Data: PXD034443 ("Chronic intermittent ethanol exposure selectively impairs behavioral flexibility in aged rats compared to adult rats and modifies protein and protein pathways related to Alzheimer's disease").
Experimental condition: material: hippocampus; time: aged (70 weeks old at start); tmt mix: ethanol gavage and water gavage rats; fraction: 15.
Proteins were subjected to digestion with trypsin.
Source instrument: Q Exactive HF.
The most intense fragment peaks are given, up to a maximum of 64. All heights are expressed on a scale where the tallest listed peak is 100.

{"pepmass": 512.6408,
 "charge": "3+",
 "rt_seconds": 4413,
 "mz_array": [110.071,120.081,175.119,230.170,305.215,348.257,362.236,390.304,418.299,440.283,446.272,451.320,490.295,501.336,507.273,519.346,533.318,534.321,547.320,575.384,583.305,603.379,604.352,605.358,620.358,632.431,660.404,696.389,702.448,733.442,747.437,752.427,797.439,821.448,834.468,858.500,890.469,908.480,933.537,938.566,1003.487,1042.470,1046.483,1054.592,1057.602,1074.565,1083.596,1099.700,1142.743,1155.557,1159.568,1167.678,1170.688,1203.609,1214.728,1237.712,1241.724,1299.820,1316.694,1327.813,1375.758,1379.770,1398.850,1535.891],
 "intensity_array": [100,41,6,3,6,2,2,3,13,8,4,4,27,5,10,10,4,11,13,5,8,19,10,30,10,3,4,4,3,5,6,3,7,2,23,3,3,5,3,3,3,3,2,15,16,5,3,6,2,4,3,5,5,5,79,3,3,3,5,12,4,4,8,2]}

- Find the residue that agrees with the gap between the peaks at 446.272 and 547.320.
  The gap comes to 101.048. The residue that fits is threonine (T), residue mass 101.048.

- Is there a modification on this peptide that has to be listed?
  Yes. Reportable: a TMTpro tag on the N-terminus.

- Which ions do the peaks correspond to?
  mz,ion
175.119,y1
446.272,y4
547.320,y5
660.404,y6
747.437,y7
834.468,y8
933.537,y9
362.236,b1
490.295,b2
603.379,b3
702.448,b4
858.500,b6-H2O
575.384,a3
305.215,whole tag

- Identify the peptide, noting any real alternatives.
  * (tmtpro)-GQIVSSITASLR (0.99)

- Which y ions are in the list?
  y1, y4, y5, y6, y7, y8 and y9.

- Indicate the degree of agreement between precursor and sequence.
  Expected m/z 512.6407; deviation +0.1 ppm.

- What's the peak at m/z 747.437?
  The m/z 747.437 peak is y7, meaning the last 7 residues (SITASLR), charge 1+.

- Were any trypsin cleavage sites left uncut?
  No missed sites.